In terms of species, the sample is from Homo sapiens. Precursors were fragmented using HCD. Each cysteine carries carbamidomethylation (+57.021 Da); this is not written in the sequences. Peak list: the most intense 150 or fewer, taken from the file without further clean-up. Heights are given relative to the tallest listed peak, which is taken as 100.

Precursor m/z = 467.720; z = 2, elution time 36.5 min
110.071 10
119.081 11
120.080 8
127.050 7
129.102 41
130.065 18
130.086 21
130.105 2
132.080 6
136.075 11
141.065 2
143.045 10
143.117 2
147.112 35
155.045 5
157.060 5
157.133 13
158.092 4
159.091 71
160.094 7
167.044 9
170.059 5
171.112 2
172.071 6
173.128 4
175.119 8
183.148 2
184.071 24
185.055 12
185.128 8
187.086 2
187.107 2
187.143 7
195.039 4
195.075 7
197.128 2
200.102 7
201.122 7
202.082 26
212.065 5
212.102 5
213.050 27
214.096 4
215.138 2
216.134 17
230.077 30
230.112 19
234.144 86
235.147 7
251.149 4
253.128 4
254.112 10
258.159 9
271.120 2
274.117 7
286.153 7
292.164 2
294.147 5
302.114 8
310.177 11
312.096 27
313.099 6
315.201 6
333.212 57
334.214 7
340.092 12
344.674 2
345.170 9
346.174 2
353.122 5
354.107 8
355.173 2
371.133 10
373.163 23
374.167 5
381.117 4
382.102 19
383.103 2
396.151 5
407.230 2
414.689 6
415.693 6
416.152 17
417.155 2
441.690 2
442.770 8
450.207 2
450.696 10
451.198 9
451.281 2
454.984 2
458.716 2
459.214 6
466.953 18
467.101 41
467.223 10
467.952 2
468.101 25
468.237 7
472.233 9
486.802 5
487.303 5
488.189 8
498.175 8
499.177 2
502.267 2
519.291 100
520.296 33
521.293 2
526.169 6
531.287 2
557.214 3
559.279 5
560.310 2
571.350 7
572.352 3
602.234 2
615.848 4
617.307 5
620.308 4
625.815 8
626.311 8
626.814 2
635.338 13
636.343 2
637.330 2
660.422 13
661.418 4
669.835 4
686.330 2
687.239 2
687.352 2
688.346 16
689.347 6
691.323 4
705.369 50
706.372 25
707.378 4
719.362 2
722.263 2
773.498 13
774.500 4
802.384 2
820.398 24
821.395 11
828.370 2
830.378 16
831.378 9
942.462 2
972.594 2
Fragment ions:
129.102,y1-H2O
130.086,y1-NH3
130.105,y1-H2O isotope
147.112,y1
159.091,imm(W)
160.094,imm(W) isotope
187.107,internal VS
202.082,a2
212.065,b2-H2O
213.050,b2-NH3
216.134,y2-H2O
230.077,b2
234.144,y2
235.147,y2 isotope
258.159,internal WV-CO
274.117,internal DW-CO
286.153,internal WV
302.114,internal DW
315.201,y3-H2O
333.212,y3
334.214,y3 isotope
344.674,y5-NH3++
345.170,internal WW-CO
346.174,internal WW-CO isotope
373.163,internal WW
374.167,internal WW isotope
416.152,b3
417.155,b3 isotope
458.716,parent-H2O++
459.214,parent-NH3++
472.233,internal WWV
488.189,internal DWW
502.267,y4-NH3
519.291,y4
520.296,y4 isotope
602.234,b4
688.346,y5-NH3
689.347,y5-NH3 isotope
705.369,y5
706.372,y5 isotope
707.378,y5 2nd isotope
802.384,y6-H2O
820.398,y6
821.395,y6 isotope
Candidates, best first:
1. NDWWVSK (0.90)
Formula: C44H59N11O12
Monoisotopic mass: 933.4345 Da
Intensity explained: 53%
Bonds covered: 6 of 6
Source protein: Actin-related protein 2/3 complex subunit 1A (ARPC1A, Q92747)
Species: Homo sapiens